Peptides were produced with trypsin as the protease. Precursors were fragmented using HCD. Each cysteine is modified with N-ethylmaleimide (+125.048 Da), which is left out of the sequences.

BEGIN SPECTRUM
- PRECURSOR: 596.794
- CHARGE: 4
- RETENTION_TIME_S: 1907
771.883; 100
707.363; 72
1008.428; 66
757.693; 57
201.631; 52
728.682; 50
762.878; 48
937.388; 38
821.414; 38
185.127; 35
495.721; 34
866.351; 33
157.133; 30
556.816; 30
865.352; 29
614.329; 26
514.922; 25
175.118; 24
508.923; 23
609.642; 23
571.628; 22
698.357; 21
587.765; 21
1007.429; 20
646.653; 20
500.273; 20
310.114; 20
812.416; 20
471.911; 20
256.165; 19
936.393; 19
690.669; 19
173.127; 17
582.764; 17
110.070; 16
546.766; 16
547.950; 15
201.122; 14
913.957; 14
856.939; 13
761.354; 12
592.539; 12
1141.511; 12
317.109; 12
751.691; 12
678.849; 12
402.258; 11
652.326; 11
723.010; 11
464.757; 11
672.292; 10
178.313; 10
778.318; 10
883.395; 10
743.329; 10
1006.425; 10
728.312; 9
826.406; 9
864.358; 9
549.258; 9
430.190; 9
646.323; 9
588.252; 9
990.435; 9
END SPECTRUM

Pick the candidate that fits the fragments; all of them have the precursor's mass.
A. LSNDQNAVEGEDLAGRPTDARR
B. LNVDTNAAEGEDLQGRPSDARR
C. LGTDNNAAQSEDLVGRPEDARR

Answer: A (LSNDQNAVEGEDLAGRPTDARR).

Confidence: 0.99
Peak identities:
157.133: LA-CO internal
173.127: a2
175.118: y1
185.127: LA internal
201.122: b2
201.631: y3^2
317.109: SND internal
402.258: y3
430.190: b4
464.757: y8^2
471.911: y13^3
500.273: y9^2
514.922: y14^3
546.766: y20^4
547.950: y15^3
556.816: y10^2
571.628: y16^3
592.539: precursor-NH3^4
609.642: y17^3
614.329: y11^2
652.326: y18^3
672.292: b6
678.849: y12^2
690.669: y19^3
698.357: y6-NH3
707.363: y13^2
728.682: y20^3
743.329: b7
757.693: y21^3
762.878: y14-H2O^2
771.883: y14^2
812.416: y15-H2O^2
821.414: y15^2
856.939: y16^2
913.957: y17^2